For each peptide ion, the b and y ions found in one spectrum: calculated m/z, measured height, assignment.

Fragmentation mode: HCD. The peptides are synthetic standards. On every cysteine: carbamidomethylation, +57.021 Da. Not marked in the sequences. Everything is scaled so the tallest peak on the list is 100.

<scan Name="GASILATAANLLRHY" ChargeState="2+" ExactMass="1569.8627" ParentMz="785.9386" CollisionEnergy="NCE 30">
<m_z>216.098 319.140 329.182 442.266 475.241 513.303 529.791 565.309 588.325 614.351 621.851 678.393 695.402 701.409 721.909 815.452 886.489 957.526 1058.574 1129.611 1242.695 1252.737</m_z>
<intensity>25 28 33 15 20 7 8 12 14 5 28 11 6 9 14 19 46 40 83 100 57 19</intensity>
<label>"b3" "y2" "b4" "b5" "y3" "b6" "y9(2+)" "y10(2+)" "y4" "b7" "y11(2+)" "y12(2+)" "b14(2+)" "y5" "y13(2+)" "y6" "y7" "y8" "y9" "y10" "y11" "b13"</label>
</scan>

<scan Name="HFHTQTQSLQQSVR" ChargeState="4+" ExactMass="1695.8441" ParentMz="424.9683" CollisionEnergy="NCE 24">
<m_z>175.119 245.143 274.187 285.135 309.172 323.151 326.154 361.219 376.677 422.194 440.707 473.259 484.223 489.278 523.241 540.765 604.794 617.337 651.300 752.347 880.406 967.438</m_z>
<intensity>11 1 6 2 2 3 3 37 6 2 38 2 100 77 3 8 4 42 5 3 1 3</intensity>
<label>"y1" "y4(2+)" "y2" "b2" "y5(2+)" "b8(3+)" "b5(2+)" "y3" "b6(2+)" "b3" "b7(2+)" "y8(2+)" "b8(2+)" "y4" "b4" "b9(2+)" "b10(2+)" "y5" "b5" "b6" "b7" "b8"</label>
</scan>

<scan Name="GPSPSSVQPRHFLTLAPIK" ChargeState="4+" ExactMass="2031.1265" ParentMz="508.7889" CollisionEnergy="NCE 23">
<m_z>147.113 155.081 242.114 321.713 357.250 426.551 428.287 464.246 497.928 535.623 541.371 559.302 565.330 565.789 597.681 626.691 639.323 642.419 646.896 710.925 755.503 803.975 838.449 847.491</m_z>
<intensity>3 15 16 1 3 1 3 5 2 1 4 2 6 3 100 82 5 13 7 3 1 2 2 5</intensity>
<label>"y1" "b2" "b3" "y6(2+)" "y3" "b12(3+)" "y4" "b13(3+)" "b14(3+)" "b15(3+)" "y5" "b16(3+)" "y15(3+)" "b11(2+)" "y16(3+)" "y17(3+)" "b12(2+)" "y6" "y11(2+)" "y12(2+)" "y7" "y14(2+)" "b16(2+)" "y15(2+)"</label>
</scan>

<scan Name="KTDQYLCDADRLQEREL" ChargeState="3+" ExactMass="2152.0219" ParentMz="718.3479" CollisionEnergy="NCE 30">
<m_z>230.150 345.177 417.246 472.270 565.302 622.815 674.347 702.830 759.372 840.904 904.933 962.447 1012.971 1024.440</m_z>
<intensity>9 14 9 23 55 5 5 27 36 41 45 68 100 9</intensity>
<label>"b2" "b3" "y3" "y7(2+)" "y9(2+)" "y10(2+)" "y5" "y11(2+)" "y12(2+)" "y13(2+)" "y14(2+)" "y15(2+)" "y16(2+)" "b8"</label>
</scan>

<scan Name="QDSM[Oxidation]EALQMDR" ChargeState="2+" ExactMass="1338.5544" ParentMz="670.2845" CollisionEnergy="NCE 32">
<m_z>175.119 244.093 290.146 331.125 421.186 505.226 549.245 662.329 678.240 733.366 862.409 1009.444 1096.476 1211.503</m_z>
<intensity>58 36 21 8 48 5 78 100 4 90 77 11 20 10</intensity>
<label>"y1" "b2" "y2" "b3" "y3" "y8(2+)" "y4" "y5" "b6" "y6" "y7" "y8" "y9" "y10"</label>
</scan>

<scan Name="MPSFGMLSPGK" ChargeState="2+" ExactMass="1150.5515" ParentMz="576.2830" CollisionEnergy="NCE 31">
<m_z>147.113 204.134 229.101 301.187 316.133 388.219 418.720 463.201 501.303 510.763 520.222 632.344 651.263 689.365 764.347 836.433 851.379 923.466 1020.518</m_z>
<intensity>7 9 14 80 16 32 2 2 11 100 7 8 3 47 2 37 3 71 47</intensity>
<label>"y1" "y2" "b2" "y3" "b3" "y4" "y8(2+)" "b4" "y5" "y10(2+)" "b5" "y6" "b6" "y7" "b7" "y8" "b8" "y9" "y10"</label>
</scan>

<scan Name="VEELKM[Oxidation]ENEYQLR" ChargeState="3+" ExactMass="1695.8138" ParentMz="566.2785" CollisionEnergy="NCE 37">
<m_z>175.119 229.118 288.203 358.161 416.262 579.325 613.795 670.337 708.367 822.410 875.418 951.453 1098.488 1226.583</m_z>
<intensity>45 80 28 17 55 100 29 14 60 58 3 100 46 9</intensity>
<label>"y1" "b2" "y2" "b3" "y3" "y4" "y9(2+)" "y10(2+)" "y5" "y6" "b7" "y7" "y8" "y9"</label>
</scan>

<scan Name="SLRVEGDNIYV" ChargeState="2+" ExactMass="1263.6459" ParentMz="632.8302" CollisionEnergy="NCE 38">
<m_z>118.086 201.123 281.150 357.224 379.196 456.293 492.759 585.336 642.357 757.384 871.427 984.511 1147.574</m_z>
<intensity>4 3 21 5 1 2 2 10 3 55 100 16 2</intensity>
<label>"y1" "b2" "y2" "b3" "b7(2+)" "b4" "b9(2+)" "b5" "b6" "b7" "b8" "b9" "b10"</label>
</scan>

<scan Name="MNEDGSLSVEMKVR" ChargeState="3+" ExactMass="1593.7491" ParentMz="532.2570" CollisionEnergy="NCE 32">
<m_z>175.119 246.091 274.187 375.133 381.221 402.282 424.737 481.279 524.795 533.323 553.305 610.819 662.365 675.340 732.362 761.434 848.466 961.550 1048.582 1105.603 1220.630</m_z>
<intensity>30 24 14 3 3 15 20 16 12 40 30 30 68 25 22 39 100 22 5 18 12</intensity>
<label>"y1" "b2" "y2" "b3" "y6(2+)" "y3" "y7(2+)" "y8(2+)" "y9(2+)" "y4" "y10(2+)" "y11(2+)" "y5" "y12(2+)" "y13(2+)" "y6" "y7" "y8" "y9" "y10" "y11"</label>
</scan>

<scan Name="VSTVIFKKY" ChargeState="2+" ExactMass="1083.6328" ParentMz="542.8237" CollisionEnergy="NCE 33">
<m_z>182.081 187.108 288.155 310.176 349.715 387.224 399.250 438.271 449.773 493.289 500.308 585.340 698.424 797.492 898.540 985.572</m_z>
<intensity>40 39 24 58 12 12 12 38 36 57 6 67 100 35 41 46</intensity>
<label>"y1" "b2" "b3" "y2" "y5(2+)" "b4" "y6(2+)" "y3" "y7(2+)" "y8(2+)" "b5" "y4" "y5" "y6" "y7" "y8"</label>
</scan>